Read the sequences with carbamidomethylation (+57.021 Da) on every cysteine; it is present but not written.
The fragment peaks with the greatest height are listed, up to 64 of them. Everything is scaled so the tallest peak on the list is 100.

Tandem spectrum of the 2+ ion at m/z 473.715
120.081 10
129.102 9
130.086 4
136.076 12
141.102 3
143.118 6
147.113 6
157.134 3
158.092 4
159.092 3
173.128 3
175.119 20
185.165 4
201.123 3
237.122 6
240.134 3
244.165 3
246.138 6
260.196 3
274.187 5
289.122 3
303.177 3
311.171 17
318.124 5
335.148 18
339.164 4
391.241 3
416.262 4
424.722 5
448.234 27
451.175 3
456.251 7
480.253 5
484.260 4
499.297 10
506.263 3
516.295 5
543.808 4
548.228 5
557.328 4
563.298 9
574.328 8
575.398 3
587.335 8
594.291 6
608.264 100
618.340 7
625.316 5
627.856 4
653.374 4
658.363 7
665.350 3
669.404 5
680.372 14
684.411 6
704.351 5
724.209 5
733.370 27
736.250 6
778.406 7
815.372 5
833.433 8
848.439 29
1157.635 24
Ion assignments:
175.119,y1+
335.148,y2+
448.234,y3+
608.264,y4+
339.164,b4+
158.092,y1-NH3+
318.124,y2-NH3+
311.171,a4+
Sequence: [Gln->pyro-Glu]-QGGICICR (prob. 99%)
Modifications: cyclisation to pyroglutamate on the N-terminus
Formula: C37H63N13O12S2
Explained intensity: 35%
Bond coverage: 4 of 7
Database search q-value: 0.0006
From protein: Tr-type G domain-containing protein (CHLRE_06g284750v5, A0A2K3DPW5)
Species: Chlamydomonas reinhardtii
Order taken from the database: Q1-I4

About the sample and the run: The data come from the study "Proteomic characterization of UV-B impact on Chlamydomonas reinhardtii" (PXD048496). Organism(s): Chlamydomonas reinhardtii. The sample: material: cells, membrane-enriched pellet; treatment: control (UV-B blocked); time: 16 h; medium: High Salt Medium. The protein sample was treated with trypsin for digestion. Spectrometer: Q Exactive HF.